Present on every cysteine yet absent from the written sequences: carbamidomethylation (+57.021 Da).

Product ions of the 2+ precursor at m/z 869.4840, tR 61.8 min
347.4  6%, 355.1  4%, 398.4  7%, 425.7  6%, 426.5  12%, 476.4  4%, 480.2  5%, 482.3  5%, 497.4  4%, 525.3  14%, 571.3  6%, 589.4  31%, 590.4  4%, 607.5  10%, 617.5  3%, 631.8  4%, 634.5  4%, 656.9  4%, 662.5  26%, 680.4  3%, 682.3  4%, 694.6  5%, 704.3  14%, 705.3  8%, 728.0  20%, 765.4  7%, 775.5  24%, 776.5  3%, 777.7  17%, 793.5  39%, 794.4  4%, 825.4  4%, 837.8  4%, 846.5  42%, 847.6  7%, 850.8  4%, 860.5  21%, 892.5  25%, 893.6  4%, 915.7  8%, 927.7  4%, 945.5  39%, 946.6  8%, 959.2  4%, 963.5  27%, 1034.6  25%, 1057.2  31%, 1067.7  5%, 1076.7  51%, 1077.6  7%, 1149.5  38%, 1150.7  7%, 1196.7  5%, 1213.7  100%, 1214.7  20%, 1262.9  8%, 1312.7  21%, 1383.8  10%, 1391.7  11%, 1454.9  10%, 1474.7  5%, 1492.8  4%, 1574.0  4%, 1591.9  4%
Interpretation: ALVAAVHMVAADLETVK
Certainty: 0.99
Mods: none | Mass error: +2.3 ppm | Cleavages seen: 15 of 16 | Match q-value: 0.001
Ions assigned: y11 at 1213.7; y10 at 1076.7; y8 at 846.5; b8 at 793.5; y9 at 945.5; b12 at 1149.5; y5 at 589.4; b10 at 963.5; b7 at 662.5; b11 at 1034.6; b9 at 892.5; y7 or b8-H2O at 775.5; p-H2O++ at 860.5; y12 at 1312.7; y14++ at 728.0; y11 M+1 at 1214.7; y15++ at 777.7; y6 at 704.3; b6 at 525.3; b5 at 426.5; b14 at 1391.7; y14 at 1454.9; y11++ at 607.5; y13 at 1383.8; y9 M+1 at 946.6; y6 M+1 at 705.3; b13 at 1262.9; y8 M+1 at 847.6; b12 M+1 at 1150.7; a8 at 765.4; y10 M+1 at 1077.6; a5 at 398.4; y5-H2O at 571.3; y3 at 347.4; y11-NH3 at 1196.7; b15-H2O at 1474.7; b8 M+1 at 794.4; b15 at 1492.8; y12++ at 656.9; y4 at 476.4; a7 at 634.5; b16-H2O at 1574.0; b16 at 1591.9; y5 M+1 at 590.4; a6 at 497.4; b9 M+1 at 893.6

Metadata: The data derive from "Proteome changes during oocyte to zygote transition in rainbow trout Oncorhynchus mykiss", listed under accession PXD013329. Organism of origin: Oncorhynchus mykiss. Protein digestion was performed with trypsin. Mass spectrometer: LTQ Orbitrap Elite. Fragmentation method: CID. Fragments were measured at unit resolution, so match them within 0.5 m/z.